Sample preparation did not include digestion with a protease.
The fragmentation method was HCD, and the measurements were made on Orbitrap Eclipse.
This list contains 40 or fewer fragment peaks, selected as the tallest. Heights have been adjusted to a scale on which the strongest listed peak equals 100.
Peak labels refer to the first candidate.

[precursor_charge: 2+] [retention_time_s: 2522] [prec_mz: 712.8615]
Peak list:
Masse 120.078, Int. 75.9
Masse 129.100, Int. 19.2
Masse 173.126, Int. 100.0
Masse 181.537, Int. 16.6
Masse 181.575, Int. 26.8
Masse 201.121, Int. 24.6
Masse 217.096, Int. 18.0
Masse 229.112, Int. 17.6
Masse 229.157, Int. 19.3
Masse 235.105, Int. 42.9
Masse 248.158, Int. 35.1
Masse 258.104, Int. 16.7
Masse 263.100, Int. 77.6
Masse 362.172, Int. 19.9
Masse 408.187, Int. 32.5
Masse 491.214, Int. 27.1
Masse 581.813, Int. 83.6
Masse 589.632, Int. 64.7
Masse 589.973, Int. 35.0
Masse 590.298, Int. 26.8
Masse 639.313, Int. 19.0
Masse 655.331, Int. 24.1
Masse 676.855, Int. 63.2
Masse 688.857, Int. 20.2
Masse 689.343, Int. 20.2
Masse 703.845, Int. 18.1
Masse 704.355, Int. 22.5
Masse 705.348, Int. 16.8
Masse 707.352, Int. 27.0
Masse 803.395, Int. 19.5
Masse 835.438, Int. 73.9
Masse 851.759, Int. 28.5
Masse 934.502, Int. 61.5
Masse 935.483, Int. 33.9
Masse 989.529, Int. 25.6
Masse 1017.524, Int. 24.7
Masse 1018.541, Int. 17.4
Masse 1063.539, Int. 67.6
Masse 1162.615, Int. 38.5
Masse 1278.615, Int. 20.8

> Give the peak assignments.
581.813 → y10²⁺
263.100 → b2
120.078 → Imm-F
835.438 → y7
1063.539 → y9
934.502 → y8
235.105 → a2
1162.615 → y10
248.158 → y2
408.187 → y3
491.214 → b4
989.529 → a9
1017.524 → b9
704.355 → precursor-NH3²⁺
1278.615 → b11
362.172 → b3
803.395 → b7
129.100 → y1-H2O
639.313 → y11²⁺
703.845 → precursor-H2O²⁺

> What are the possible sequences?
FDVEVGRTIC(cam)TK 99%